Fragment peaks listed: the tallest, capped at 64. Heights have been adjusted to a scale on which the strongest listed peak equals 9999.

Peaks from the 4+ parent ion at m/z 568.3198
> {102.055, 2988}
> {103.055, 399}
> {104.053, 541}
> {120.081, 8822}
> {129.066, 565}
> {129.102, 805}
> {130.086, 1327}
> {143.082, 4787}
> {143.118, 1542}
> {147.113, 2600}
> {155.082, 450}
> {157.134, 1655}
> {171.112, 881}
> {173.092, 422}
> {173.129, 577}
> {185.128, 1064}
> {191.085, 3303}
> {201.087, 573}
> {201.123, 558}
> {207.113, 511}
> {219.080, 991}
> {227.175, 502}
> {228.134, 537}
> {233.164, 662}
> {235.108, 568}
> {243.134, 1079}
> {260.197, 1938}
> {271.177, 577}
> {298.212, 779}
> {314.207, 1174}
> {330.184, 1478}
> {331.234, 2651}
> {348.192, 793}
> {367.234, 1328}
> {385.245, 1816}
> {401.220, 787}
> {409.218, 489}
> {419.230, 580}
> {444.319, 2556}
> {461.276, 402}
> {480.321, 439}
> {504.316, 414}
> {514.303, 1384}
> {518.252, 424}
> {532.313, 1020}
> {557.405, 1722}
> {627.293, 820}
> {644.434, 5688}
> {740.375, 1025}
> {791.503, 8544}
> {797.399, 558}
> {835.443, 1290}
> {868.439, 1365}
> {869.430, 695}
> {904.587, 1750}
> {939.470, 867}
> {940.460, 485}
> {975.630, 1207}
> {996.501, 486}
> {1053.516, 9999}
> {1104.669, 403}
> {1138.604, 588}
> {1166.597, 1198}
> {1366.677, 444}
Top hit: SMTGHLLGAAGGIEAIFSILAIK (confidence 99%)
Modified residues: none | Elemental formula: C103H172N26O29S | Theoretical neutral mass: 2269.2504 Da | Precursor mass error: -0.1 ppm | Bond coverage: 18 of 22 | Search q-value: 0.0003 | Protein match: 3-oxoacyl-[acyl-carrier-protein] synthase 2 (fabF, O34340) | Location: 336-358
Ions assigned:
mz,ion
102.055,Imm-E
104.053,Imm-M
120.081,Imm-F
129.066,int GA
129.102,y(1)-H2O
130.086,y(1)-NH3
143.082,int AA
143.118,int LG-CO
147.113,y(1)
157.134,int AI-CO
171.112,int LG
173.092,int EA-CO
173.129,int SI-CO
185.128,int AI
191.085,a(2)
201.087,int EA
201.123,int SI
207.113,int FS-CO
219.080,b(2)
227.175,int LL
228.134,int GGI
235.108,int FS
243.134,int IE
260.197,y(2)
298.212,int ILA
314.207,y(3)-NH3
330.184,int IFS-H2O
331.234,y(3)
348.192,int IFS
385.245,int SILA
409.218,int TGHL
419.230,int AIFS
444.319,y(4)
461.276,int IFSI
518.252,b(12)-H2O++
557.405,y(5)
627.293,b(6)
644.434,y(6)
740.375,b(7)
791.503,y(7)
797.399,b(8)
868.439,b(9)
904.587,y(8)
939.470,b(10)
975.630,y(9)
996.501,b(11)
1053.516,b(12)
1104.669,y(10)
1138.604,a(13)
1166.597,b(13)
1366.677,b(15)

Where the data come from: Organism of origin: Bacillus subtilis subsp. subtilis str. 168. Proteins were digested with trypsin. The instrument used was Q Exactive.